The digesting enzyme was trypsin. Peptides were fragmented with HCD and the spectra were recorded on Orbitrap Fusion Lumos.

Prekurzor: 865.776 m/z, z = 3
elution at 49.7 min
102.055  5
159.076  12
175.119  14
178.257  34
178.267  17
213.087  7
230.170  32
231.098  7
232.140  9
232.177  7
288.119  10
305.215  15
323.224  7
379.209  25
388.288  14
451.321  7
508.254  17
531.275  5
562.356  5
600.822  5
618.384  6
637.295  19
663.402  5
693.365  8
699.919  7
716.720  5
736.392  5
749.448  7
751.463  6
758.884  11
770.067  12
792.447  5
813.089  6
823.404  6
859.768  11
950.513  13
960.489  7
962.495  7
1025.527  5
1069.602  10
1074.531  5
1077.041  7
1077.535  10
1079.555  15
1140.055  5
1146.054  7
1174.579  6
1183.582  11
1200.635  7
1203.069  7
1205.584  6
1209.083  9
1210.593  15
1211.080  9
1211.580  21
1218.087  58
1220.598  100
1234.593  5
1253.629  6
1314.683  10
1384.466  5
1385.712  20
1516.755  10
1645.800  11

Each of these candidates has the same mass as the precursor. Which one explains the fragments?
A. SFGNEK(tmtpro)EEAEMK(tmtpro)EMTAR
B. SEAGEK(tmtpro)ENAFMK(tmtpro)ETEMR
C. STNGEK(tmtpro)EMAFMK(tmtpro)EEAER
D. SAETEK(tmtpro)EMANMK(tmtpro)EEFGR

Answer: D

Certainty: 0.99
Labelled peaks: y3 = 379.21 | y9 = 1385.71 | y5 = 637.30 | y4 = 508.25 | b7 = 1079.56 | whole tag = 305.22 | b8 = 1210.59 | y1 = 175.12 | b6 = 950.51 | b2 = 159.08 | y14 3+ = 770.07 | y11 = 1645.80 | y10 2+ = 758.88 | p-H2O 3+ = 859.77 | y10 = 1516.76 | y6 = 1069.60 | b3 = 288.12 | y8 = 1314.68 | y2 = 232.14 | y9 2+ = 693.37 | y7 = 1200.64 | y11 2+ = 823.40 | y15 3+ = 813.09 | b7-H2O 2+ = 531.28 | y7 2+ = 600.82 | int(ETEK(tmtpro)) = 792.45 | int(TEK(tmtpro)) = 663.40 | immonium E = 102.06